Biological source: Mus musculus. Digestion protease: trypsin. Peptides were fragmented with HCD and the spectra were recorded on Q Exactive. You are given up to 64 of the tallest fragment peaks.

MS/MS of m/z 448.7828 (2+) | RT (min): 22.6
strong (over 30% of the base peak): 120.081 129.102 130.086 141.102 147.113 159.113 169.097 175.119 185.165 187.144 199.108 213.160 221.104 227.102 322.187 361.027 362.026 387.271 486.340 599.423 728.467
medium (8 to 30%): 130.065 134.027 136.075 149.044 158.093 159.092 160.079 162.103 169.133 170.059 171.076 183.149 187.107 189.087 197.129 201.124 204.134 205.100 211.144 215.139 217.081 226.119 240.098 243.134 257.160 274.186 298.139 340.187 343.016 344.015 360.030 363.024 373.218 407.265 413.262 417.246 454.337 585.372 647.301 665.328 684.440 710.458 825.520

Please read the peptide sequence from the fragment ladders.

Precursor (2+) at m/z 448.7828: neutral mass 895.551 Da.

With water plus a proton (19.018) as the starting point, the y ladder from the C-terminus reads:
y1 175.119: +156.101 = R
y2 274.186: +99.067 = V
y3 387.271: +113.085 = L/I
y4 486.340: +99.069 = V
y5 599.423: +113.083 = L/I
y6 728.467: +129.044 = E
y7 825.520: +97.053 = P
Taking the last y ion from MH+ leaves 71.04 = A

Reading the b ions from the N-terminus, with a proton (1.007) as the start:
b2 169.097: +168.090 = a gap that fits A + P (order open)
b3 298.139: +129.042 = E

With a calculated mass of 895.549 Da, APELVLVR is the matched peptide. These steps cannot tell L from I.

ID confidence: 99%
Assignments:
y1 175.119
y5 599.423
y6 728.467
y4 486.340
a2 141.102
b2 169.097
y3 387.271
int(PEL) 340.187
y1-NH3 158.093
b3 298.139
y2 274.186
y7 825.520
y6-H2O 710.458
y2-NH3 257.160
y7++ 413.262